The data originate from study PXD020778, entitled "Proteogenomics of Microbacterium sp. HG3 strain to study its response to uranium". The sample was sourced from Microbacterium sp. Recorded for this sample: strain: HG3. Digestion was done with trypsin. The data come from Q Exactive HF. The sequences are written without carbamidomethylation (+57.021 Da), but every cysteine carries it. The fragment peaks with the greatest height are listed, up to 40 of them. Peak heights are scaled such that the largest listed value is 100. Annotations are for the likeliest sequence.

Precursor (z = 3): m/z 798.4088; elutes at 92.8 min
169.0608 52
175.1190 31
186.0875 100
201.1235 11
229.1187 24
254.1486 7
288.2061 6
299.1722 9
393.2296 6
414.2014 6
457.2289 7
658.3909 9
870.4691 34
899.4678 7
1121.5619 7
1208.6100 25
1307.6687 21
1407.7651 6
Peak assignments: 175.12 (y1); 658.39 (y6); 870.47 (y8); 1121.56 (y10); 1208.61 (y11); 1307.67 (y12); 186.09 (b2); 299.17 (b3); 414.20 (b4); 169.06 (b2-NH3); 201.12 (int LD-CO); 229.12 (int LD); 457.23 (int LDID)
Candidate sequences:
1) GQLDIDITMVVSNHPDLAEAVR	90%
Molecular formula: C102H169N29O35S
Theoretical neutral mass: 2392.2057 Da
Precursor error: -0.5 ppm
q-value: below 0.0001
Protein match: Formyltetrahydrofolate deformylase (purU, A0ACD4B4R7)
Residues the ladder does not order: G1-Q2, I5-V10, N13-H14, P15-D16, L17-V21